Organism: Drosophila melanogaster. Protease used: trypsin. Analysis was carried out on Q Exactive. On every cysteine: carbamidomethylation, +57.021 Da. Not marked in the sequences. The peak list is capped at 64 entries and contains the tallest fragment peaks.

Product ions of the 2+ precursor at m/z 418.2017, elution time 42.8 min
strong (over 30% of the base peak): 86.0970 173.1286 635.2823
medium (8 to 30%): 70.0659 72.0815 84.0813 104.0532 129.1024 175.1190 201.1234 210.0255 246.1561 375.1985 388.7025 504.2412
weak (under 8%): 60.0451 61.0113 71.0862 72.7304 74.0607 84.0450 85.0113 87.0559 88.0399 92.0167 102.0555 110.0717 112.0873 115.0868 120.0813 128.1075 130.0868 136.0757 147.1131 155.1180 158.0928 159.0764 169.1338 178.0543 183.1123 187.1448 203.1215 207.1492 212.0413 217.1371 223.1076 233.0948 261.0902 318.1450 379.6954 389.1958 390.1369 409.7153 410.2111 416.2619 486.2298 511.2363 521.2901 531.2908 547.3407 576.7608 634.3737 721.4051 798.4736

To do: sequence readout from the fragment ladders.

The neutral mass is 834.389 Da for the 2+ precursor at m/z 418.2017.

y ions in order from the C-terminus, measured from water plus a proton (19.018):
y1 175.1190: +156.1012 = R
y2 246.1561: +71.0371 = A
y3 375.1985: +129.0424 = E
y4 504.2412: +129.0427 = E
y5 635.2823: +131.0411 = M
Last y ion to MH+: 200.11 = possibly L/I + S, or T + V

These steps get as far as [200.11 Da]MEEAR, leaving the gaps open.

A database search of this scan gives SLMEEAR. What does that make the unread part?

200.11: SL, 200.116 by calculation
The peptide's calculated mass is 834.391 Da.

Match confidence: 99%
What each peak is:
a1: 60.0451
Imm-E-H2O: 84.0450
Imm-L/I: 86.0970
Imm-E: 102.0555
Imm-M: 104.0532
Imm-R-NH3: 112.0873
y1-NH3: 158.0928
a2: 173.1286
y1: 175.1190
b2-H2O: 183.1123
b2: 201.1234
internal ME-CO: 233.0948
y2: 246.1561
internal ME: 261.0902
y5++: 318.1450
y3: 375.1985
y4-H2O: 486.2298
y4: 504.2412
y5: 635.2823